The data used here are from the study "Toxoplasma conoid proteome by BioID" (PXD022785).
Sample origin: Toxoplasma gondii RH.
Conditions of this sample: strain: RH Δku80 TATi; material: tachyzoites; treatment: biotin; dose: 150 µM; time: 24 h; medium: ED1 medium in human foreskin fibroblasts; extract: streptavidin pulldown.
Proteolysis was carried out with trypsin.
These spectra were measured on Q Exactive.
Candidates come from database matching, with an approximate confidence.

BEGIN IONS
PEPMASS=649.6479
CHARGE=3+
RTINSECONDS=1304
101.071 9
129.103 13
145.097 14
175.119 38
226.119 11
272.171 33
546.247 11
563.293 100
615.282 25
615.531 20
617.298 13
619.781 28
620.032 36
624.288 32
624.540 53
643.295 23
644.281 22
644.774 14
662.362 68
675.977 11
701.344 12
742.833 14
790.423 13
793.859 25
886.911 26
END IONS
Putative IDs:
1. NKSESPGQSGNAQVGAYPR (confidence 0.90)
Formula: C80H127N27O30; Calculated mass: 1945.9242 Da; Precursor mass error: -1.2 ppm; Explained intensity: 52%; Cleavages seen: 7 of 18; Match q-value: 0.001; Source protein: Uncharacterized protein (BN1205_031020, B9QN77); Position in protein: 382-400; Organism: Toxoplasma gondii; Order not fixed by the main ion series: N1-S5, G7-A12, G15-Y17
Annotation: imm. Q = 101.071; y1 = 175.119; b2-NH3 = 226.119; y2 = 272.171; b5 = 546.247; y5 = 563.293; b6 = 643.295; y6 = 662.362; y14++ = 701.344; y7 = 790.423; b18++ = 886.911